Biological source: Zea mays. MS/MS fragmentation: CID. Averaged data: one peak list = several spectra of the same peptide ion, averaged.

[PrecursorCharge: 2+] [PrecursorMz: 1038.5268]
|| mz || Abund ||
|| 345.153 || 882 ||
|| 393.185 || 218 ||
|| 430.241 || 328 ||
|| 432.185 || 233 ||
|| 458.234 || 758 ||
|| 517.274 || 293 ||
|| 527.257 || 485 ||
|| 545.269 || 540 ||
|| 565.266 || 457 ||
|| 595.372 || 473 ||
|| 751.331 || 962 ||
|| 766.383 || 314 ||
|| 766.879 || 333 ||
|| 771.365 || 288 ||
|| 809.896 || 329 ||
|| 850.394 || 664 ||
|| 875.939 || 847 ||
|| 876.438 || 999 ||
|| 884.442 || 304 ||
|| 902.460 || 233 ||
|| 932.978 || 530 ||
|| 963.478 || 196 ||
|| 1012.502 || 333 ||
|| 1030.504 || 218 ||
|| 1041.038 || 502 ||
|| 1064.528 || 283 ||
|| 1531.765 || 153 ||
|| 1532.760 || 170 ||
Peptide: IC(+57.02)AISPELQTIVGETAMSR
Assignment confidence: very high
PTMs: carbamidomethylation on C2 | Calculated monoisotopic mass: 2075.0391 Da | Stretches of unproven order: I1-A3, P6-E7, G13-E14, T15-A16, M17-R19
Peak assignments: 393.185 -> y3; 565.266 -> y5; 751.331 -> y7; 850.394 -> y8; 963.478 -> y9; 1064.528 -> y10; 1531.765 -> y14; 766.383 -> y14^2+; 809.896 -> y15^2+; 345.153 -> b3; 458.234 -> b4; 545.269 -> b5; 771.365 -> b7; 884.442 -> b8; 1012.502 -> b9; 527.257 -> b5-H2O; 430.241 -> a4; 517.274 -> a5; 432.185 -> internal C(+57.02)AIS; 766.879 -> y14^2+ isotope; 1532.760 -> y14 isotope